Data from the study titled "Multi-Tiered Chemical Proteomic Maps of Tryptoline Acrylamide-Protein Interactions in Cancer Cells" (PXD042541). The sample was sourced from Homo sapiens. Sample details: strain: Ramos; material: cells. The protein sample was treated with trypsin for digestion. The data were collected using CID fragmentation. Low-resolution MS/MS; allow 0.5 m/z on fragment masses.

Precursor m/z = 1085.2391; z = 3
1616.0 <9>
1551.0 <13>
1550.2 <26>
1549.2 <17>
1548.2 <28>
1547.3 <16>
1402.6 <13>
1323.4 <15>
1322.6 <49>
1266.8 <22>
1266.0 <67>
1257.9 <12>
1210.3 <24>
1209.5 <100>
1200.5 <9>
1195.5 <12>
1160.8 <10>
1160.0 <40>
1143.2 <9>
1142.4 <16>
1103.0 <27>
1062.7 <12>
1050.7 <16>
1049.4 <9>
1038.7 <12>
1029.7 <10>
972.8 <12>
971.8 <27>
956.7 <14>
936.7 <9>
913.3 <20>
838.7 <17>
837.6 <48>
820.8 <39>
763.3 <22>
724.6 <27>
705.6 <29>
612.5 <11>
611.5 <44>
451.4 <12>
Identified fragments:
- 451.4: y(1)
- 611.5: y(2)
- 724.6: y(3)
- 837.6: y(4)
- 936.7: y(5)
- 1050.7: y(6)
- 1142.4: y(17)(2+)
- 705.6: b(7)(2+)
- 763.3: b(8)(2+)
- 820.8: b(9)(2+)
- 913.3: b(11)(2+)
- 956.7: b(12)(2+)
- 1103.0: b(14)(2+)
- 1160.0: b(15)(2+)
- 1209.5: b(16)(2+)
- 1266.0: b(17)(2+)
- 1322.6: b(18)(2+)
- 1402.6: b(19)(2+)
- 971.8: b(3) or y(14)-18(2+)
- 612.5: y(2)+i
- 838.7: y(4)+i
Peptide: [TMTpro]-FSK[TMTpro]PPEDDDANSYENVLIC[Carbamidomethyl]K[TMTpro] (confidence 99%)
Precursor error: +4.9 ppm | Matched intensity: 70% | Cleavages seen: 12 of 19 | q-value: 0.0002